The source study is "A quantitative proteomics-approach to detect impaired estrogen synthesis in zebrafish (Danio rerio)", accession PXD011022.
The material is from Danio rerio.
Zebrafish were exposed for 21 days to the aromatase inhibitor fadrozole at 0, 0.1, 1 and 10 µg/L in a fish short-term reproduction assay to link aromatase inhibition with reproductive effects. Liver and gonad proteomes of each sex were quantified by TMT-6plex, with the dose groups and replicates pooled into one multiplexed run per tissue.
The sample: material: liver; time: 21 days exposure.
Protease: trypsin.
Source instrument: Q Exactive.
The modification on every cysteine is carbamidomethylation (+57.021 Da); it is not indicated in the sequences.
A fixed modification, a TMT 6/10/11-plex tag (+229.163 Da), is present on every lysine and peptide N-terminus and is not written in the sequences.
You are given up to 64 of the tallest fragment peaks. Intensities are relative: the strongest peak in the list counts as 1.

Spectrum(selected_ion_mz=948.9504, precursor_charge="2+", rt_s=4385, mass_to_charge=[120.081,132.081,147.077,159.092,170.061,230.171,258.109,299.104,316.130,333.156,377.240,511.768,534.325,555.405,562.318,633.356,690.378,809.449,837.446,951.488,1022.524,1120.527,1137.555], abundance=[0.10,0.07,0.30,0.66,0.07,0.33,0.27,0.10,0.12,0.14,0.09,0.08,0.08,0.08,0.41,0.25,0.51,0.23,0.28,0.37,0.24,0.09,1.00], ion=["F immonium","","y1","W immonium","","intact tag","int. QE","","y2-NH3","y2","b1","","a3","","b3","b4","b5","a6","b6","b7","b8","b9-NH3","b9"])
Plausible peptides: {"FGQAGFNADVQEAWQ": 0.99}
Chemical formula: C83[13C]4H122N21[15N]O26
Theoretical neutral mass: 1895.9005 Da
Mass error: -7.5 ppm
Explained intensity: 93%
Bonds covered: 10 of 14
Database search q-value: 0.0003
Source protein: Hemoglobin subunit beta-1 (ba1, Q90486)
Position in protein: 119-133
Precursor neutral mass: 1895.886 Da
Termini: one end was not made by the enzyme